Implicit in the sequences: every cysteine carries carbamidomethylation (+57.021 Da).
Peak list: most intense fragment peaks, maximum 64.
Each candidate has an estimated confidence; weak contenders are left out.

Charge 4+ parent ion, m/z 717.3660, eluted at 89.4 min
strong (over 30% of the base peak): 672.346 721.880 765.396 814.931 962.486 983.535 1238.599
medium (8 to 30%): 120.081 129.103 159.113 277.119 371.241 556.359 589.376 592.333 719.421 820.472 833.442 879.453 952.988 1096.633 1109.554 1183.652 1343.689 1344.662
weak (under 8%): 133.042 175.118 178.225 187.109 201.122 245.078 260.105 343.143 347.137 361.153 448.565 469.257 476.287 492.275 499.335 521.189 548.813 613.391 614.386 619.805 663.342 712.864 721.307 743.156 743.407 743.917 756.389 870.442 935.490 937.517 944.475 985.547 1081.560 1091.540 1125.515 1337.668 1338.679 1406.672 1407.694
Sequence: KISFLEDEFEVSVCSLYTYGKPVR (99%)
Molecular formula: C131H200N30O40S | Calculated monoisotopic mass: 2865.4259 Da | Matched intensity: 88% | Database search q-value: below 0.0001 | Precursor neutral mass: 2865.435 Da | Order taken from the database: K1-F4, E6-D7, P22-V23
Assignments: immonium F at 120.08; immonium C(cam) at 133.04; int VS-CO at 159.11; y1 at 175.12; int VS at 187.11; int ED at 245.08; int VC at 260.11; int EF at 277.12; int CSL-H2O at 343.14; int SVC at 347.14; int CSL at 361.15; y3 at 371.24; y11 3+ at 448.57; b4 at 476.29; y8 2+ at 492.28; y4 at 499.34; int EDEF at 521.19; y9 2+ at 548.81; y5 at 556.36; b5 at 589.38; y10 2+ at 592.33; b10 2+ at 619.81; y11-H2O 2+ at 663.34; y11 2+ at 672.35; y6 at 719.42; y12 2+ at 721.88; y13-H2O 2+ at 756.39; y13 2+ at 765.40; y14 2+ at 814.93; y7 at 820.47; b7 at 833.44; y15-H2O 2+ at 870.44; y15 2+ at 879.45; b8-H2O at 944.48; y16 2+ at 952.99; b8 at 962.49; y8 at 983.54; a9 at 1081.56; b9-H2O at 1091.54; b9 at 1109.55; y10 at 1183.65; b10 at 1238.60; b11 at 1337.67; b11 isotope at 1338.68; y11 at 1343.69

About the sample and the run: The peptides result from digestion with trypsin. Instrument used: Orbitrap Fusion Lumos. Fragmentation used: HCD.